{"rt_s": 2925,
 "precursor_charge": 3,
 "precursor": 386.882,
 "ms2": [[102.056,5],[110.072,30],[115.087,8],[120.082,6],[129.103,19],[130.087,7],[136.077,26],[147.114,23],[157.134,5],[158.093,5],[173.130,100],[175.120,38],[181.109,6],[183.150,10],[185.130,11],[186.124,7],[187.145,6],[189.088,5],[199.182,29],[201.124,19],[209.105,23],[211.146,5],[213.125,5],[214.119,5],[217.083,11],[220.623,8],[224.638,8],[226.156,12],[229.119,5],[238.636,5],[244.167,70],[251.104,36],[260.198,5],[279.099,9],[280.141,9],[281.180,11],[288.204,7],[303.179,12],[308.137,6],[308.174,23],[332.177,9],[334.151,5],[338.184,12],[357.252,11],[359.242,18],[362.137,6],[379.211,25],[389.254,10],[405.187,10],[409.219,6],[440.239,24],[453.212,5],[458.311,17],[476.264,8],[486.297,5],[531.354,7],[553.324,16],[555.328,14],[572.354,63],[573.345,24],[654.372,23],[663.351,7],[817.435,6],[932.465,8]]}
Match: LIDYTLHQR (very strong)
Modifications: none
Cleavages seen: 7 of 8
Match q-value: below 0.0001
Precursor neutral mass: 1157.624 Da
Stretches of unproven order: none
Labelled peaks: y1 (175.120), y2 (303.179), y3 (440.239), y3²⁺ (220.623), y4 (553.324), y5 (654.372), y6 (817.435), y6²⁺ (409.219), y7 (932.465), y1-NH3 (158.093), a2 (199.182), internal LHQ (379.211), Imm-H (110.072), Imm-Y (136.077)

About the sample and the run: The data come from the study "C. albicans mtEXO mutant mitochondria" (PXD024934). The sample was taken from Candida albicans. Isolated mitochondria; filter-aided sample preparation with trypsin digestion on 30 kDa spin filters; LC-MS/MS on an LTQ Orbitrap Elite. The peptides come from proteins digested with trypsin. The fragmentation method was HCD, and the measurements were made on LTQ Orbitrap Elite.